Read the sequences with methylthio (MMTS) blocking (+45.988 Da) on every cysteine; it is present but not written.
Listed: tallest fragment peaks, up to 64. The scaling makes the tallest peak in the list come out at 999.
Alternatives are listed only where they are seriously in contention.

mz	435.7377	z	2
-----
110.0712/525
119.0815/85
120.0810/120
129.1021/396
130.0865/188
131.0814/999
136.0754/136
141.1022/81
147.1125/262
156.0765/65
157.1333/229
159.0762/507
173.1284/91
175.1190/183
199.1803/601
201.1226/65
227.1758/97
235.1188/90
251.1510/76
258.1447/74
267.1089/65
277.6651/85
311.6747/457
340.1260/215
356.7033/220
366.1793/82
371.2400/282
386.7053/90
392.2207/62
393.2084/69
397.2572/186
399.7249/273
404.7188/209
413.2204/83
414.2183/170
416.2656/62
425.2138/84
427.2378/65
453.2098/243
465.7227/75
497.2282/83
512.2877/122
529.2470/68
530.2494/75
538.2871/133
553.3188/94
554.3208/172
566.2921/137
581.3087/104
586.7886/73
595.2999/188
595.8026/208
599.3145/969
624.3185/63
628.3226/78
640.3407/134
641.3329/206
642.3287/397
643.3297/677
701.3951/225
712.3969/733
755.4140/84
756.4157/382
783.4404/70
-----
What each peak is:
ion	m/z
y1 +K	147.1125
y3 +HL	397.2572
y4 +D	512.2877
y5 +S	599.3145
y6 +I	712.3969
y6 2+	356.7033
y7 +A	783.4404
y7 2+	392.2207
b2 +SA	159.0762
y1-H2O	129.1021
y1-NH3	130.0865
y5-H2O	581.3087
a2	131.0814
int(SDH)	340.1260
int(DHL)	366.1793
int(ISDH)	453.2098
imm(H)	110.0712
Hits: {"SAISDHLK": "99%"}
Modified residues: none
Calculated monoisotopic mass: 869.4607 Da
Precursor mass error: +0.2 ppm
Bonds covered: 6 of 7
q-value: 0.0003
From protein: CGG triplet repeat binding protein 1 (Cggbp1, D4ADB4)
Location: 56-63
Organism: Rattus norvegicus

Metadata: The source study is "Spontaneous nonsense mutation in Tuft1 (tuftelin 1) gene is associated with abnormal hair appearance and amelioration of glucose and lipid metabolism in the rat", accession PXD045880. The sample is from Rattus norvegicus. The sample: strain: BXH6 recombinant inbred; material: liver; genotype: Tuft1 nonsense mutant. Peptides were generated by digestion with trypsin. Setup: Orbitrap Exploris 480, HCD.